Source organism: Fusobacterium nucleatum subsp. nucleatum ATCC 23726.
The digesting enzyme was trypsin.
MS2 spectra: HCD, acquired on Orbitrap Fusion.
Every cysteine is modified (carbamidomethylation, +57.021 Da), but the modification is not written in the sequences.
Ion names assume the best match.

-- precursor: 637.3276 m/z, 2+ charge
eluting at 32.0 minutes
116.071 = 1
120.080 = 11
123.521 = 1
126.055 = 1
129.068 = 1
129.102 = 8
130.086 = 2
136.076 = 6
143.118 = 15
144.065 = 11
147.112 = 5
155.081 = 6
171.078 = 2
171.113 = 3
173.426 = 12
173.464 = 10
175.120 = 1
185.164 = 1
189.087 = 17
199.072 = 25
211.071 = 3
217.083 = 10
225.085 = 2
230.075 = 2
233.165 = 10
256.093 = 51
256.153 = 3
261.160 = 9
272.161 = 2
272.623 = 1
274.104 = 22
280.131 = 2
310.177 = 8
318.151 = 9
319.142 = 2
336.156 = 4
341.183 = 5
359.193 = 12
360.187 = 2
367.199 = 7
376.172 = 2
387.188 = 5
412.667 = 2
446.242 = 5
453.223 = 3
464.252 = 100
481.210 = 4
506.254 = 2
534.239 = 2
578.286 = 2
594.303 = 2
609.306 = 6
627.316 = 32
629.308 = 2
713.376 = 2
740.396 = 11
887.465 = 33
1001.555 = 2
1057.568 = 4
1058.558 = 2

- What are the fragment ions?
  147.112 → y1 +K
310.177 → y2 +Y
367.199 → y3 +G
464.252 → y4 +P
627.316 → y5 +Y
740.396 → y6 +I
887.465 → y7 +F
1057.568 → y9 +GI
217.083 → b2 +DT
274.104 → b3 +G
387.188 → b4 +I
129.102 → y1-H2O
130.086 → y1-NH3
446.242 → y4-H2O
199.072 → b2-H2O
256.093 → b3-H2O
189.087 → a2
359.193 → a4
143.118 → internal GI-CO
155.081 → internal PG
171.113 → internal GI
233.165 → internal IF-CO
261.160 → internal IF
272.161 → internal TGI
481.210 → internal YPGY
120.080 → immonium F
136.076 → immonium Y

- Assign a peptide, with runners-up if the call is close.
  DTGIFIYPGYK
Reliability: 99%
Runners-up: none

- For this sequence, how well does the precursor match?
  The mass error is +1.3 ppm, as the calculated m/z is 637.3268.

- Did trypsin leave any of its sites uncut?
  No site was missed.

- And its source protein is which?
  S-adenosylmethionine:tRNA ribosyltransferase-isomerase (queA, Q8R620), residues 286 to 296.

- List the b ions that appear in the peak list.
  b2, b3 and b4.